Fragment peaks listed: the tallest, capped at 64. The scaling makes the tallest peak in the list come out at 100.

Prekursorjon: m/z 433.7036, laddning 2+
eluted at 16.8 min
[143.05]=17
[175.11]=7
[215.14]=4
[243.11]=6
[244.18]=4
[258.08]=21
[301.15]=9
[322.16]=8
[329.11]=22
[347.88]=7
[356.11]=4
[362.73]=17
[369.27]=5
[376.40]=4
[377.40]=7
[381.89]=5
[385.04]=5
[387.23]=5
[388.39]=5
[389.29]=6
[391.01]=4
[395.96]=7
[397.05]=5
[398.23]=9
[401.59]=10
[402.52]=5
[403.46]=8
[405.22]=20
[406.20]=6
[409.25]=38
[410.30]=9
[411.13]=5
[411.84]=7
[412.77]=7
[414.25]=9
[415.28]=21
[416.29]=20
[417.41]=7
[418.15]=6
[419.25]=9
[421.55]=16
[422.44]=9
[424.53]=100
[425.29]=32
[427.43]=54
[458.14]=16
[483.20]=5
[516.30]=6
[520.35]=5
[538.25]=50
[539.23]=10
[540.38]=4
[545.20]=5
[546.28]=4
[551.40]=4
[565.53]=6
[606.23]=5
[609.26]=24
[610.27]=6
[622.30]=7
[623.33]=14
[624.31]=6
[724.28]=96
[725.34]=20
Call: AADAESFR (0.99)
Modifications: none
Cleavages seen: 7 of 7
Annotation: p-H2O++ 424.53, y6 724.28, y4 538.25, y3 409.25, y5 609.26, b4 329.11, b3 258.08, y6 13C 725.34, b2 143.05, y6++ 362.73, b5 458.14, y4 13C 539.23, y7++ 398.23, a4 301.15, y3 13C 410.30, y2 322.16, y1 175.11, y5 13C 610.27, b6 545.20

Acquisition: Fragment spectra were generated by CID and measured on Orbitrap Fusion ETD. Fragments were measured at unit resolution, so match them within 0.5 m/z. Origin: chemical peptide synthesis.